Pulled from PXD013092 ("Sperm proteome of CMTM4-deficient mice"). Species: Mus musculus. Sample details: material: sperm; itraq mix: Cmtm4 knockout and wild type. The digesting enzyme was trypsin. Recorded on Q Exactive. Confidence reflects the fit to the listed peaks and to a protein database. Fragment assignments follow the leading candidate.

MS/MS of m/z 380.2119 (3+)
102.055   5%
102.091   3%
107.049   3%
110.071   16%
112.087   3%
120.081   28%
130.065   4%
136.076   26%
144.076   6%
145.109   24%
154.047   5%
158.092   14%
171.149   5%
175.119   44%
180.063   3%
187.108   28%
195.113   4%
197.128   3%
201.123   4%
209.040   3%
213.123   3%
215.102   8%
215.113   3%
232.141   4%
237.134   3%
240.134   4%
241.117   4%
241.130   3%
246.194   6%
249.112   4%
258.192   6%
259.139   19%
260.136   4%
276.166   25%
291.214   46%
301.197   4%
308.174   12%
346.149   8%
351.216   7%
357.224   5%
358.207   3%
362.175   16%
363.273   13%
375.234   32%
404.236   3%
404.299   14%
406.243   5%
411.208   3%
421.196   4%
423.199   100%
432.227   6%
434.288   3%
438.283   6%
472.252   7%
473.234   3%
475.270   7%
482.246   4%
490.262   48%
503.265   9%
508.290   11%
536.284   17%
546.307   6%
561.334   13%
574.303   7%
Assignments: 175.119 = y1 +R; 276.166 = y2 +T; 375.234 = y3 +V; 490.262 = y4 +D; 308.174 = b1 +(+144.10)-Y; 423.199 = b2 +D; 536.284 = b3 +L; 158.092 = y1-NH3; 259.139 = y2-NH3; 357.224 = y3-H2O; 358.207 = y3-NH3; 472.252 = y4-H2O; 473.234 = y4-NH3; 508.290 = a3; 187.108 = int DV-CO; 201.123 = int VT; 215.102 = int DV; 112.087 = R-NH3 immonium; 136.076 = Y immonium; 145.109 = intact tag
Top hit: (+144.10)-YDLLDVTR - 99%
PTMs: an iTRAQ 4-plex tag on the N-terminus | Elemental formula: C48[13C]3H83N12[15N]O16 | Mass error: -1.1 ppm | Intensity explained: 58% | Bonds covered: 7 of 7 | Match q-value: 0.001 | From protein: Alpha-N-acetylglucosaminidase (Naglu, O88325) | Protein's organism: Mus musculus